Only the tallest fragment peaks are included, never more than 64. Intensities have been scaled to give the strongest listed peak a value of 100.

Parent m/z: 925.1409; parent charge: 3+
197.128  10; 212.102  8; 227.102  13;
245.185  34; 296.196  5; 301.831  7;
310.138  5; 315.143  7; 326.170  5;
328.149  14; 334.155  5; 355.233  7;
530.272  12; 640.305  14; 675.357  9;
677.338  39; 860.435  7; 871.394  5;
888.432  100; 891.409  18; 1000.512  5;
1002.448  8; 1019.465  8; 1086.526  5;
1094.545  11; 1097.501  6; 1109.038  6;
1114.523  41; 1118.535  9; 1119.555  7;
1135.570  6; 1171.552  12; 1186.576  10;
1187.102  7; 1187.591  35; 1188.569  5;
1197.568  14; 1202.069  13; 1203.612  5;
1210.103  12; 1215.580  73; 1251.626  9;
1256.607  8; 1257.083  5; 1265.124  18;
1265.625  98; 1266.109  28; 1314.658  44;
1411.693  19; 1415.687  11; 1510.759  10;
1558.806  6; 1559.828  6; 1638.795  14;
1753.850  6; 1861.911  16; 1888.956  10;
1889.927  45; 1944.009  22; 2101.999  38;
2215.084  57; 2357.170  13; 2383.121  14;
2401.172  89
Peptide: RFPEFPNPETPVVQGGHPDLWQIL
Probability correct: 0.99
Elemental formula: C130H189N33O35; Monoisotopic mass: 2772.4024 Da; Error: -0.5 ppm; Explained intensity: 62%; Bonds covered: 15 of 23; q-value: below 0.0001; From protein: beta-glucosidase (SMACR_03290, A0A8S9A298); Protein positions: 726-749; Neutral mass: 2772.401 Da; Order taken from the database: R1-P3, P8-E9, P11-V12, G15-H17, P18-D19
Peaks accounted for:
internal-PV: 197.128
internal-PN: 212.102
internal-PE: 227.102
y2: 245.185
internal-PVV: 296.196
internal-PET-H2O: 310.138
internal-WQ: 315.143
internal-PDL: 326.170
internal-PET: 328.149
y3-H2O: 355.233
b4: 530.272
internal-PDLWQ: 640.305
b5: 677.338
a7: 860.435
b7-NH3: 871.394
b7: 888.432
y18++: 1000.512
a9: 1086.526
b9-NH3: 1097.501
b9: 1114.523
y10: 1135.570
y21++: 1187.102
b10-H2O: 1197.568
b10: 1215.580
b22-NH3++: 1256.607
b22++: 1265.124
b12: 1411.693
b13: 1510.759
b14: 1638.795
b17: 1889.927
b19: 2101.999
b20: 2215.084
b21-H2O: 2383.121
b21: 2401.172

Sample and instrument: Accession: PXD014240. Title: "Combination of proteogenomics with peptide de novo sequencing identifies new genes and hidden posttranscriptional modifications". In terms of species, the sample is from Sordaria macrospora. The sample: strain: R19027 (wild type); genotype: wild type; genome: PRJNA391581; material: mycelium; time: 7 days; medium: BMM liquid medium; method: trypsin digestion, pH 8. The protein sample was treated with trypsin for digestion.